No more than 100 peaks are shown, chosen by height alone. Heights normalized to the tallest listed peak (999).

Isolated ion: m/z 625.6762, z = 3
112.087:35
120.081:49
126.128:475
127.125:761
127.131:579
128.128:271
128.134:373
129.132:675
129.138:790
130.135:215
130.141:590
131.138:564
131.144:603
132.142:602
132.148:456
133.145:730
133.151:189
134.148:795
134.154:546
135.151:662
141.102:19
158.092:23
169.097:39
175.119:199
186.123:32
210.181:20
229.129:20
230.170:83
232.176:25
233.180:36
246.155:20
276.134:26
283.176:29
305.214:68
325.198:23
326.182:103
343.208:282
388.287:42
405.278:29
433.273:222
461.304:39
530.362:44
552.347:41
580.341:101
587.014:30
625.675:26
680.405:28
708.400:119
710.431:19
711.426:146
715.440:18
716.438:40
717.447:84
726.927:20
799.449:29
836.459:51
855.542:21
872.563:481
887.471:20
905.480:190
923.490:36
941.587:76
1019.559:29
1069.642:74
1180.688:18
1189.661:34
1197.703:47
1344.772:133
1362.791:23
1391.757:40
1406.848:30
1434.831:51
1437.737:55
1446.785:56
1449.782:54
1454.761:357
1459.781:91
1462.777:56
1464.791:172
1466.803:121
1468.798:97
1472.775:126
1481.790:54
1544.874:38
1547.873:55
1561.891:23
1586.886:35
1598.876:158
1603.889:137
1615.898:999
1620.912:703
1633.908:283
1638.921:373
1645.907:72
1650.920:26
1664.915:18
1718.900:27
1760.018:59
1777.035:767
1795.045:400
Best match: (tmtpro)-QFQQS(ph)PK(tmtpro)PAR - confident, 99%
Elemental formula: C68[13C]14H134N19[15N]4O24P; Theoretical neutral mass: 1874.0061 Da; Precursor error: +0.4 ppm; Intensity explained: 66%; Bond coverage: 8 of 9; Taxon: Homo sapiens; Neutral mass: 1874.007 Da; Peptide ends: one end was not made by the enzyme; Residues whose order the peaks leave open: P6-K7
Matched peaks: 112.087 immonium R-NH3 | 120.081 immonium F | 126.128 reporter | 127.125 reporter | 127.131 reporter | 128.128 reporter | 128.134 reporter | 129.132 reporter | 129.138 reporter | 130.135 reporter | 130.141 reporter | 131.138 reporter | 131.144 reporter | 132.142 reporter | 132.148 reporter | 133.145 reporter | 133.151 reporter | 134.148 reporter | 134.154 reporter | 135.151 reporter | 158.092 y1-NH3 | 175.119 y1 | 229.129 y2-NH3 | 246.155 y2 | 305.214 intact tag | 325.198 y3-H2O | 326.182 y3-NH3 | 343.208 y3 | 405.278 a1 | 433.273 b1 | 552.347 a2 | 580.341 b2 | 625.675 p+++ | 680.405 a3 | 708.400 b3 | 836.459 b4 | 855.542 y5-NH3 | 872.563 y5 | 905.480 b5-H3PO4 | 941.587 y6-H3PO4 | 1069.642 y7-H3PO4 | 1197.703 y8-H3PO4 | 1344.772 y9-H3PO4 | 1434.831 b7-H3PO4

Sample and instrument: Sample species: Homo sapiens. Sample details: material: left ventricular myocardium. Protease used: trypsin. Analysis was carried out on Q Exactive HF-X. Fragment m/z values are singly charged equivalents where a charge could be assigned, and as recorded otherwise.